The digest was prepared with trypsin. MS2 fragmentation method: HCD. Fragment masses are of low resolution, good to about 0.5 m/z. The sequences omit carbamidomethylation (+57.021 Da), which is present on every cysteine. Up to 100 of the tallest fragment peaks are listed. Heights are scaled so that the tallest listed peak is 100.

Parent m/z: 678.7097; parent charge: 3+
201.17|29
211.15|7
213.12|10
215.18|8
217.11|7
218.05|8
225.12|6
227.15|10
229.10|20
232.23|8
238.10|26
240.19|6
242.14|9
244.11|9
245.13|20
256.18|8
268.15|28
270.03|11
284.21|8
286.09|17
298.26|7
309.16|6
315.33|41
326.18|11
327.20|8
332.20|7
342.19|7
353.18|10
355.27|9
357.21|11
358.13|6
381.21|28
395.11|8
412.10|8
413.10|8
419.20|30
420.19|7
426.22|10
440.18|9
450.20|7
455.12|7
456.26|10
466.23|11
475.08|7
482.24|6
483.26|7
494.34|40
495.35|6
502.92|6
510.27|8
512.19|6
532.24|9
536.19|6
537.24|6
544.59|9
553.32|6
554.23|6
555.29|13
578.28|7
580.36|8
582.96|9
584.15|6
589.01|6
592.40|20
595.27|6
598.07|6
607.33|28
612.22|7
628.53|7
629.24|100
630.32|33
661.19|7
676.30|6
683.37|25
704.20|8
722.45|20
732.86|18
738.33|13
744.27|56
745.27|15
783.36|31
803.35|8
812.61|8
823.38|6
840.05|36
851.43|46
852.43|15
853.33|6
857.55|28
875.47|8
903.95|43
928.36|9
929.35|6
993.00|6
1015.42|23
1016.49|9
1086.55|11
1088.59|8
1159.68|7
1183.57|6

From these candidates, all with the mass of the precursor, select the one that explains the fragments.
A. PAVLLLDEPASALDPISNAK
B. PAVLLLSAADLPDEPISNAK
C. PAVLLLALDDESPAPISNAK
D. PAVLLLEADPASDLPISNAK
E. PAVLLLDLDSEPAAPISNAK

PAVLLLDEPASALDPISNAK, labeled A.

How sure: confident
Peak annotations: y2 218.05 | a3 240.19 | b3 268.15 | y6++ 315.33 | y3 332.20 | a4 353.18 | b4 381.21 | y4 419.20 | y4 isotope 420.19 | b5 494.34 | b5 isotope 495.35 | b10++ 510.27 | y5 532.24 | y12++ 592.40 | b6 607.33 | y6 629.24 | y6 isotope 630.32 | b7 722.45 | y7 744.27 | y7 isotope 745.27 | b8 851.43 | b8 isotope 852.43 | y8 857.55 | y9 928.36 | y9 isotope 929.35 | y10 1015.42 | y10 isotope 1016.49 | y11 1086.55 | b11-H2O 1088.59 | y12 1183.57